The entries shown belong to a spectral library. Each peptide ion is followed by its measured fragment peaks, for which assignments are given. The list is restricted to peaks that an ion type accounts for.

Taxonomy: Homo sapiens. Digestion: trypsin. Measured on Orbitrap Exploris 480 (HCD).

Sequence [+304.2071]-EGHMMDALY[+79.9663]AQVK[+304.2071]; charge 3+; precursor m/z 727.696
1105.596; 3 y6
1076.480; 6 b7
1005.442; 7 b6
992.511; 11 y5
890.415; 4 b5
759.376; 7 b4
749.482; 20 y4
732.455; 3 y4-NH3
731.380; 3 a4
717.302; 18 b9++ isotope
716.801; 14 b9++
678.446; 12 y3
661.419; 7 y3-NH3
628.336; 20 b3
600.341; 4 a3
595.286; 10 b8++
550.387; 26 y2
538.744; 54 b7++
503.226; 100 b6++
491.278; 7 b2
451.319; 38 y1
445.712; 6 b5++
434.256; 5 b1
428.157; 7 int(ALY[+79.9663])
380.192; 29 b4++
378.115; 3 int(MMD)
357.121; 7 int(LY[+79.9663])
314.672; 34 b3++
305.214; 7 whole tag
216.042; 16 Imm-Y(ph)
200.103; 3 int(AQ)
136.075; 20 Imm-Y
110.071; 23 Imm-H
104.053; 12 Imm-M
101.071; 6 Imm-Q
ID confidence: high

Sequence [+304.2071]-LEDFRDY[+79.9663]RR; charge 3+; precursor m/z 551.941
672.250; 6 y4-NH3
662.367; 58 b3
574.249; 11 y3
557.223; 4 y3-NH3
547.341; 6 b2
546.265; 38 prec-NH3+++
545.938; 5 prec-H2O+++
540.786; 7 b6++
519.282; 8 prec-H3PO4+++
496.727; 100 y6++
488.213; 60 y6-NH3++
487.721; 16 y6-H2O++
419.203; 6 int(DFR)
175.119; 39 y1
157.108; 6 y1-H2O
136.075; 4 Imm-Y
120.081; 17 Imm-F
112.087; 14 Imm-R-NH3
102.055; 7 Imm-E
ID confidence: fairly high

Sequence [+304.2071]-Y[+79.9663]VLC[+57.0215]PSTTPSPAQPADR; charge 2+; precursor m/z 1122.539
1696.830; 21 y16
1597.763; 22 y15
1484.676; 47 y14
1324.647; 100 y13
1306.641; 12 y13-H2O
1073.546; 25 prec-H3PO4++
1039.515; 33 y10
1021.501; 11 y10-H2O
938.466; 63 y9
920.425; 94 b4
892.430; 26 a4
760.395; 49 b3
754.382; 42 y7
732.399; 19 a3
647.311; 33 b2
619.316; 15 a2
586.293; 16 y5
548.243; 65 b1
458.235; 60 y4
441.207; 26 y4-NH3
175.119; 64 y1
ID confidence: high